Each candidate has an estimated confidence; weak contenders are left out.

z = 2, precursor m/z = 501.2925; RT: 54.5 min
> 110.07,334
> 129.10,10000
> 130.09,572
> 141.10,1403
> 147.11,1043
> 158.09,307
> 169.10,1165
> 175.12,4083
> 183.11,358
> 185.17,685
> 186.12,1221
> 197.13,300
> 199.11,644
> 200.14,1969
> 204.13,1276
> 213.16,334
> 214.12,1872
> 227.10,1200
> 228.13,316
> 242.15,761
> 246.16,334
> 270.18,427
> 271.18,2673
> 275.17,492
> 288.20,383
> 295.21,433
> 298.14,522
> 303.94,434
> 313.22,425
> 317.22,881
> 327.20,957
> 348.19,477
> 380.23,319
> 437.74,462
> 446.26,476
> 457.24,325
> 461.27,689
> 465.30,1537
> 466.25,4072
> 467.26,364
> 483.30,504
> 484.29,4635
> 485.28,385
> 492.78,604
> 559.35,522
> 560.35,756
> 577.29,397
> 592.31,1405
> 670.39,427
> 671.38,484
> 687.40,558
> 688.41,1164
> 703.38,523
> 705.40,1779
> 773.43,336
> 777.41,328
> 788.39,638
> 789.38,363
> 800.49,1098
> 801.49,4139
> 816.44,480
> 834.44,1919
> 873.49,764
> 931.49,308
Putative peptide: KGIWLEAGK (prob. 0.90)
Modifications: none
Chemical formula: C47H76N12O12
Precursor mass error: -0.1 ppm
Explained intensity: 25%
Backbone bonds with an ion: 6 of 8
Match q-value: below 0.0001
From protein: Talin-1 (Tln1, P26039)
Position in protein: 58-66
Organism: Mus musculus
Observed mass: 1000.570 Da
Residues the ladder does not order: W4-E6
What each peak is:
y1-H2O: 129.10
y2: 204.13
b2: 186.12
b2-NH3: 169.10
y1: 147.11
y8: 873.49
p-NH3²⁺: 492.78
y1-NH3: 130.09
y6: 703.38
y3: 275.17
Probably co-isolated: AKLQIELGK/2 at m/z 500.31, with b2 200.14, b3 313.22, y3 317.22, y4 446.26, y5 559.35, y6 687.40, y7 800.49

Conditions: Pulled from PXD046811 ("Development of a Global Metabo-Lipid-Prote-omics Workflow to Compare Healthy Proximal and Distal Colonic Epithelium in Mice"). Sampled organism(s): Mus musculus. Experimental condition: genotype: wild type; health: healthy. Enzyme used for proteolysis: trypsin. Fragmentation was carried out by HCD, with Q Exactive HF-X as the instrument.